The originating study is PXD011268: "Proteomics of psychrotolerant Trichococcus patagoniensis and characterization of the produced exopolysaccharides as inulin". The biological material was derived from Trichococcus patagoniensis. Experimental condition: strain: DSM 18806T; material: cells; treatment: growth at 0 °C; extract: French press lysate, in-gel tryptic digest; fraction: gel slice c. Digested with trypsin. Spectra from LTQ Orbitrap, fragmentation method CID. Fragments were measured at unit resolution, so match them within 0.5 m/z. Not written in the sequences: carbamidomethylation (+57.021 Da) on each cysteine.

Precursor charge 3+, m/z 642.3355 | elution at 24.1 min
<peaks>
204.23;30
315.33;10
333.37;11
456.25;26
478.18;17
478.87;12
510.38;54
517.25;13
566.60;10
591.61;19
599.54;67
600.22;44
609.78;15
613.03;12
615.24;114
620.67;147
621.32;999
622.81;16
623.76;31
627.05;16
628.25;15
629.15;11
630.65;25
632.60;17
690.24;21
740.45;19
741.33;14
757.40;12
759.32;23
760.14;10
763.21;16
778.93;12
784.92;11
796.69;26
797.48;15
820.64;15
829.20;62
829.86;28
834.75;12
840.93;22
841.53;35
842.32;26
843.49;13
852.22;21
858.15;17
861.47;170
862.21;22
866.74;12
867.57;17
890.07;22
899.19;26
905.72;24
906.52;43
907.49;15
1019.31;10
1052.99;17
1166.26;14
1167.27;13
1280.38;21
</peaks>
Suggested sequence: SRLVSM[+15.9949]TDM[+15.9949]LNKALEGK (99%)
PTMs: oxidation on M6 and oxidation on M9 | Formula: C79H141N23O28S2 | Precursor mass error: +4.6 ppm | Explained intensity: 18% | Cleavages seen: 8 of 16 | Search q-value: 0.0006 | Protein match: Fructose-bisphosphate aldolase (C8U37_11733, A0A2T5IF45) | Protein positions: 2-18 | Residues whose order the peaks leave open: S1-R2, L3-V4, S5-M6, T7-D8, M9-L10, K12-E15
Assignments: {"y(2)": 204.23, "b(4)": 456.25, "y(9)²⁺": 510.38, "b(6)": 690.24, "y(7)": 759.32, "y(7)+i": 760.14, "y(15)²⁺": 841.53, "b(15)²⁺": 861.47, "b(16)²⁺": 890.07, "b(8)": 906.52, "b(8)+i": 907.49, "b(11)": 1280.38}